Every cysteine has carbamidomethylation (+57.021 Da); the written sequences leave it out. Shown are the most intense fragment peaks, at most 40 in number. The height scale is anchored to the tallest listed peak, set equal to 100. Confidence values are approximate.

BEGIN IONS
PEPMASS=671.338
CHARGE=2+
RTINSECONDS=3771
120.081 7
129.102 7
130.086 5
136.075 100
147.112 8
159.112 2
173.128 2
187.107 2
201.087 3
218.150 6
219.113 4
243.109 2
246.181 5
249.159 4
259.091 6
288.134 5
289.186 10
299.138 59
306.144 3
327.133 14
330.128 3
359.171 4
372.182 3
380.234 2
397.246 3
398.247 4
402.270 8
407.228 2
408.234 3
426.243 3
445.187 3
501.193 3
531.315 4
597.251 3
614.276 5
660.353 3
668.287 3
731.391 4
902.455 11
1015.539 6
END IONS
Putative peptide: YYLGNAEEIAAK - 0.99
Modified residues: none; Theoretical neutral mass: 1340.6612 Da; Matched intensity: 77%; Protein match: 2,3-bisphosphoglycerate-dependent phosphoglycerate mutase (gpmA, B4EST0); Measured neutral mass: 1340.661 Da; Order not shown by the fragments: G4-N5
Ions assigned:
| m/z | ion |
|---|---|
| 129.102 | y1-H2O |
| 130.086 | y1-NH3 |
| 136.075 | Imm-Y |
| 147.112 | y1 |
| 201.087 | AE internal |
| 218.150 | y2 |
| 243.109 | GNA internal |
| 259.091 | EE internal |
| 289.186 | y3 |
| 299.138 | a2 |
| 327.133 | b2 |
| 330.128 | AEE internal |
| 402.270 | y4 |
| 531.315 | y5 |
| 660.353 | y6 |
| 731.391 | y7 |
| 902.455 | y9 |
| 1015.539 | y10 |

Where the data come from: The study covers Candida albicans and Proteus mirabilis HI4320. Sample details: strain: HI4320; medium: KBM cell culture medium; treatment: none (unconditioned medium); time: 5 h. Proteins were cut into peptides with trypsin. The instrument was Q Exactive HF.